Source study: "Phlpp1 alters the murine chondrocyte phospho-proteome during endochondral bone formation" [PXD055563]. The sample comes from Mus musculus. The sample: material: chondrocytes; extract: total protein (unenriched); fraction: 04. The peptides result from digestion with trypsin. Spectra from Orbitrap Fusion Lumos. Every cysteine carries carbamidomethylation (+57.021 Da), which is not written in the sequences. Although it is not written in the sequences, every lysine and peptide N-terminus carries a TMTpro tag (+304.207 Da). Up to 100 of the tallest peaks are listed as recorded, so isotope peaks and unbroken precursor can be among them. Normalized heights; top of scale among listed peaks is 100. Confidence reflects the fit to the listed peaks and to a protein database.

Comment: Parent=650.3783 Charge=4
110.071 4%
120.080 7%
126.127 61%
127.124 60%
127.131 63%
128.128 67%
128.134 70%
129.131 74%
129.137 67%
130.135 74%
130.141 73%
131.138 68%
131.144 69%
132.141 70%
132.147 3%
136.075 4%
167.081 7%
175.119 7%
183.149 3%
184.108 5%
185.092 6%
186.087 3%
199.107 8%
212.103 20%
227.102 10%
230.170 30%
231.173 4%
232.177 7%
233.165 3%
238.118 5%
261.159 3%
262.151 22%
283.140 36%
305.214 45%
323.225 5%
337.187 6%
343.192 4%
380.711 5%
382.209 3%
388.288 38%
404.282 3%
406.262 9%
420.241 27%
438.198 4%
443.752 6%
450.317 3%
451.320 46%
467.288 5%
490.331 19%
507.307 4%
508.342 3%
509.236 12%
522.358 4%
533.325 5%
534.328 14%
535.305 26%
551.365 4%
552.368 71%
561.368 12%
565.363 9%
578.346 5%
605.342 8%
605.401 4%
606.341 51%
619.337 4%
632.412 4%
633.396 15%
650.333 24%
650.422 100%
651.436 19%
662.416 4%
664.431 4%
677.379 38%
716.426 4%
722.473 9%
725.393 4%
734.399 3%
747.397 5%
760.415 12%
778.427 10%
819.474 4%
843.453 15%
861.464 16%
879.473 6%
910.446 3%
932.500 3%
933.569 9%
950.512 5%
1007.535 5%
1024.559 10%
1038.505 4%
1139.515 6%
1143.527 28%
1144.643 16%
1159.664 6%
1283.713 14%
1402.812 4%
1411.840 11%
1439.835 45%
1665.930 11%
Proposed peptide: TEAATTAGKPEPNAVTK (very high, 99%)
Matched intensity: 69% | Cleavages seen: 13 of 16 | Species: Mus musculus | Neutral mass: 2597.484 Da
Peak assignments:
reporter 126.13
reporter 127.12
reporter 127.13
reporter 128.13
reporter 128.13
reporter 129.13
reporter 129.14
reporter 130.14
reporter 130.14
reporter 131.14
reporter 131.14
reporter 132.14
reporter 132.15
PNA internal 283.14
tag ion 305.21
PNAV internal 382.21
b1 406.26
PEPN internal 438.20
y1 451.32
y6 2+ 467.29
a2 507.31
PEPNA internal 509.24
b2 535.31
y2 552.37
AGK internal 561.37
a3 578.35
b3 606.34
TAGK internal 662.42
b4 677.38
GKPE internal 716.43
y4 722.47
b5-H2O 760.42
b5 778.43
b6-H2O 861.46
b6 879.47
b7-H2O 932.50
y6 933.57
b7 950.51
b8 1007.54
y8 1159.66
a9 1411.84
b9 1439.84
b11 1665.93